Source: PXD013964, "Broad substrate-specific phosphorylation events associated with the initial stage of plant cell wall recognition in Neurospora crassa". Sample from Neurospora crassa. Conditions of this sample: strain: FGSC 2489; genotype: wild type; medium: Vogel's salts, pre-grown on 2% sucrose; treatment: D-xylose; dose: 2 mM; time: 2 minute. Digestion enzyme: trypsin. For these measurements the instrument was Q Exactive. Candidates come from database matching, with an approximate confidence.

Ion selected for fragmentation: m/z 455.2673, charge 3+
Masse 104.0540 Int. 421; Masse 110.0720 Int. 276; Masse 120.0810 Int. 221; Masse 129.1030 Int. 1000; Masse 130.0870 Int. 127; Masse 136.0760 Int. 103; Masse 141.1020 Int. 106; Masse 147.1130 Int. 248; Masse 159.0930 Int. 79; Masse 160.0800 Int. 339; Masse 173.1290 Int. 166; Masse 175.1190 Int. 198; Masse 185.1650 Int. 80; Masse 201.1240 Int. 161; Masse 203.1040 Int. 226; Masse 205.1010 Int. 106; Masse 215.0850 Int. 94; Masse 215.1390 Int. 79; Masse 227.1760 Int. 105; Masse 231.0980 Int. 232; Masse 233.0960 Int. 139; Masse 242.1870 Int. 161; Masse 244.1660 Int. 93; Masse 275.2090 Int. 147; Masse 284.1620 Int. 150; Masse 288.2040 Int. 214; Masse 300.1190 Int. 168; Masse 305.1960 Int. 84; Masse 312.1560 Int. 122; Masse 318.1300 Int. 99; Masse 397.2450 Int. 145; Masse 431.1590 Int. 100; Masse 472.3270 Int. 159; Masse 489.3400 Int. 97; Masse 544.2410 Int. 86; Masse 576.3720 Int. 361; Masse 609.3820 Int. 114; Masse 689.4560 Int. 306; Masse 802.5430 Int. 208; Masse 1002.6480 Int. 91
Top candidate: MTESILLSTLKK 99%
Formula: C60H110N14O19S; Intensity explained: 51%; Cleavages seen: 8 of 11; From protein: GrpE protein homolog, mitochondrial (grpe, Q9P5U4); Protein positions: 167-178; Protein's organism: Neurospora crassa
Fragment assignments: 129.1030 is y1-H2O; 104.0540 is M immonium; 576.3720 is y5; 689.4560 is y6; 147.1130 is y1; 802.5430 is y7; 300.1190 is internal TES-H2O; 275.2090 is y2; 233.0960 is b2; 130.0870 is y1-NH3; 205.1010 is a2; 431.1590 is b4-H2O; 318.1300 is internal TES; 489.3400 is y4; 215.0850 is b2-H2O; 1002.6480 is y9; 544.2410 is b5-H2O